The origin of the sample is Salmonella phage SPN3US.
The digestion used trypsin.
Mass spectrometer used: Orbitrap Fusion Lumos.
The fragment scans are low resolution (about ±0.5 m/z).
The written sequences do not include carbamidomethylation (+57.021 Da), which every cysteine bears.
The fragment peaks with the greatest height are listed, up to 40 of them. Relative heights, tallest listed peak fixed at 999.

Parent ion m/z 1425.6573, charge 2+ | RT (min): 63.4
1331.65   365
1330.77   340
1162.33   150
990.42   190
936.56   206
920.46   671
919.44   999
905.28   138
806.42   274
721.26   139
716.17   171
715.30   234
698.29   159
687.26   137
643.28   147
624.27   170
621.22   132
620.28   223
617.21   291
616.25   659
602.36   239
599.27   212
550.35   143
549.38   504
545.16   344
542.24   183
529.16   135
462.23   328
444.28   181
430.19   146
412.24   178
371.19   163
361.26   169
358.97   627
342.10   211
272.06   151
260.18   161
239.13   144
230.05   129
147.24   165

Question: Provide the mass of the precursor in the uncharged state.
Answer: 2849.300 Da, i.e. (m/z − 1.00728) × 2.

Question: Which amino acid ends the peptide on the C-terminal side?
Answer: Lysine (K)

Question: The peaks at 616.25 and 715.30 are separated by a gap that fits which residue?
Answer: Taking the difference yields 99.05, in agreement with valine (V), residue mass 99.07.

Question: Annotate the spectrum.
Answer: 147.24 is y1, 260.18 is y2, 361.26 is y3, 462.23 is y4, 549.38 is y5, 620.28 is y6, 721.26 is y7, 919.44 is y9, 990.42 is y10, 1330.77 is y14, 936.56 is y19++, 230.05 is b2, 358.97 is b3, 545.16 is b4, 616.25 is b5, 715.30 is b6, 444.28 is y4-H2O, 602.36 is y6-H2O, 342.10 is b3-NH3, 599.27 is b5-NH3, 698.29 is b6-NH3, 687.26 is a6, 550.35 is y5 iso1, 617.21 is b5 iso1, 920.46 is y9 iso1

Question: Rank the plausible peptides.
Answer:
1) DNEWAVYTHDSSDPAATAPTTASTTLK - very high

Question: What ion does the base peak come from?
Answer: Identity of m/z 919.44: y9 - the last 9 residues (PTTASTTLK), charge 1+.